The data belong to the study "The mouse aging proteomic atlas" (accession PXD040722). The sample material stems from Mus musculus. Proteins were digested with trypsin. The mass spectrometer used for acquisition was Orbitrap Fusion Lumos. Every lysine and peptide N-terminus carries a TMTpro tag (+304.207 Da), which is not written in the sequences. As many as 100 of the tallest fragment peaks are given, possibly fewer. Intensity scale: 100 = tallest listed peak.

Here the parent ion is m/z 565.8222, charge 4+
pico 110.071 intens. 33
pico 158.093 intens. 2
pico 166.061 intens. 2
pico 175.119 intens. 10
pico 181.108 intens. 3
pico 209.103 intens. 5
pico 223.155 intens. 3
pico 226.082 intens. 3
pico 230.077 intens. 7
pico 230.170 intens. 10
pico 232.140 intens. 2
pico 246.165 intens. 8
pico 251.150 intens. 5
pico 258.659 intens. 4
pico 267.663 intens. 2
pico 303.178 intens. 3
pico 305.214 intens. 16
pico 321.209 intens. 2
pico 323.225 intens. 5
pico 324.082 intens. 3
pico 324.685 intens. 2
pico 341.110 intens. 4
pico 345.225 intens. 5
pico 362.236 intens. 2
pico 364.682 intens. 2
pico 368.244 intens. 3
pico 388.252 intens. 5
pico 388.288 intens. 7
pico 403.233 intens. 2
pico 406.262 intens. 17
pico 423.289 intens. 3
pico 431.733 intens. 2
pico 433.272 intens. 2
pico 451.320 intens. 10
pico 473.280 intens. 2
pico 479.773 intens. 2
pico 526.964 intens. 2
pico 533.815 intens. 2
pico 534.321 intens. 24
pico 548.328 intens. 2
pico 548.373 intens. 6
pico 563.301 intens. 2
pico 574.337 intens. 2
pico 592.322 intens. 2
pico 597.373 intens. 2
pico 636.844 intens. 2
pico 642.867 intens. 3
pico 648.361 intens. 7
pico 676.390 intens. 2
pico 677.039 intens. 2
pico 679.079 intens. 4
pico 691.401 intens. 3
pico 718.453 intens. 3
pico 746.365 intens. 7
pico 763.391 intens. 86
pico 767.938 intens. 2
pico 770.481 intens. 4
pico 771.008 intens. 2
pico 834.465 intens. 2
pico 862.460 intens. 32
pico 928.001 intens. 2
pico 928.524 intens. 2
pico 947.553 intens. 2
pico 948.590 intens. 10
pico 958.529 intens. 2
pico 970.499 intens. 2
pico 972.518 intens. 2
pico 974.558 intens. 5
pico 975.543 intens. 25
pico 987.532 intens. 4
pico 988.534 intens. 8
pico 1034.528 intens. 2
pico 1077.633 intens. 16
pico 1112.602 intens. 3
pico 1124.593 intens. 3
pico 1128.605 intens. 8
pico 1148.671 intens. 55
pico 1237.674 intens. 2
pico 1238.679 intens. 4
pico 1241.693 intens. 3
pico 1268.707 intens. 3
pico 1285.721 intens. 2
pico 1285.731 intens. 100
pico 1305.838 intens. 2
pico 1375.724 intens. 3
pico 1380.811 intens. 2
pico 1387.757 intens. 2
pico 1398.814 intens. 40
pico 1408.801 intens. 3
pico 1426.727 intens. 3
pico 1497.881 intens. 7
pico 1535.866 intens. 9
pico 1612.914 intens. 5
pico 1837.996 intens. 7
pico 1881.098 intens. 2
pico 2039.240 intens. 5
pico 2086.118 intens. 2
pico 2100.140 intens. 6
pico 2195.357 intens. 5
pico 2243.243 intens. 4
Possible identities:
#1 TQNDVLHAENVKAGR, probability 99%
Monoisotopic mass: 2259.2581 Da
Precursor error: +0.7 ppm
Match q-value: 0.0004
Ions assigned: 175.119 is y1 +R, 232.140 is y2 +G, 303.178 is y3 +A, 368.244 is y4^2 +K, 948.590 is y6 +NV, 1077.633 is y7 +E, 1148.671 is y8 +A, 1285.731 is y9 +H, 1398.814 is y10 +L, 1497.881 is y11 +V, 1612.914 is y12 +D, 928.001 is y14^2 +QN, 406.262 is b1 +T, 534.321 is b2 +Q, 648.361 is b3 +N, 763.391 is b4 +D, 862.460 is b5 +V, 975.543 is b6 +L, 1112.602 is b7 +H, 592.322 is b8^2 +A, 1426.727 is b10 +EN, 158.093 is y1-NH3, 718.453 is y4-NH3, 1268.707 is y9-NH3, 1380.811 is y10-H2O, 691.401 is y10-NH3^2, 1837.996 is y14-NH3, 746.365 is b4-NH3, 834.465 is a5, 947.553 is a6, 181.108 is int HA-CO, 209.103 is int HA, 223.155 is int LH-CO, 230.077 is int ND, 251.150 is int LH, 110.071 is H immonium, 305.214 is intact tag